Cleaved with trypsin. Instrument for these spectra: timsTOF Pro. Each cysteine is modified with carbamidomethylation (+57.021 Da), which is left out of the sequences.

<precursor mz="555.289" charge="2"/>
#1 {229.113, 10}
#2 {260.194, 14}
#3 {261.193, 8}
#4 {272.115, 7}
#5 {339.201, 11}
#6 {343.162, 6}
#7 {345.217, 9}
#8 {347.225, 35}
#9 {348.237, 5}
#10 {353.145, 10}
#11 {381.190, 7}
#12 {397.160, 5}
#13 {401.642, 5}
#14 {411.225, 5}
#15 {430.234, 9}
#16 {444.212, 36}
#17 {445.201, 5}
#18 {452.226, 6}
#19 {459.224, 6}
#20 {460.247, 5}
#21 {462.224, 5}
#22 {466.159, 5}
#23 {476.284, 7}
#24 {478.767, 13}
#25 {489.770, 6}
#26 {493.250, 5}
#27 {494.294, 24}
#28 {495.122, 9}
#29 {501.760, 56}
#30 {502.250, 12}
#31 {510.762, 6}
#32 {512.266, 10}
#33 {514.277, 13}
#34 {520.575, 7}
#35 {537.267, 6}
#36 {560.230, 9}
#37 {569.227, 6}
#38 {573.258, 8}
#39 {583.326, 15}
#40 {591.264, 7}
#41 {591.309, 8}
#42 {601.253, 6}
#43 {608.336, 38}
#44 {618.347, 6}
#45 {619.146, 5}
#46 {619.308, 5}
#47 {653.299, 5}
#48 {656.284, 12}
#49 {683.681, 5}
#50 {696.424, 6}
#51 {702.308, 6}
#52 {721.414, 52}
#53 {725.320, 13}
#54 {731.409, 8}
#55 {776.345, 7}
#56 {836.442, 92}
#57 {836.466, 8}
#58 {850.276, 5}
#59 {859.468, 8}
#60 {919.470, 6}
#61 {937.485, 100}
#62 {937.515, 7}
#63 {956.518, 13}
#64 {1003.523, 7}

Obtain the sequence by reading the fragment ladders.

Precursor m/z = 555.289, charge = 2+, neutral mass = 1108.563 Da.

Start at 19.018 (water plus a proton) and follow the y series from the C-terminus:
y2 260.194: +241.176 = perhaps K + L/I (order unknown)
y3 347.225: +87.031 = S
y4 494.294: +147.069 = F
y5 608.336: +114.042 = N
y6 721.414: +113.078 = L/I
y7 836.442: +115.028 = D
y8 937.485: +101.043 = T
From the final y ion to the whole peptide (MH+): 172.09 = perhaps A + T (order unknown)

These steps get as far as <172.09>TDLNFS<241.176>, leaving the gaps open. Leu and Ile weigh the same, so both are written L.

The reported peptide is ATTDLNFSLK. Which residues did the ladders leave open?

- AT: calculated 172.085, observed 172.09
- LK: calculated 241.179, observed 241.176
Its calculated mass is 1108.576 Da, and the precursor gives 1108.563.

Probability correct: 0.99
Fragment ions: 937.485 -> y8 | 836.442 -> y7 | 721.414 -> y6 | 608.336 -> y5 | 347.225 -> y3 | 494.294 -> y4 | 260.194 -> y2 | 502.250 -> b5 | 591.309 -> y5-17 | 476.284 -> y4-18 | 510.762 -> y9-18(2+) | 919.470 -> y8-18 | 460.247 -> y8-18(2+)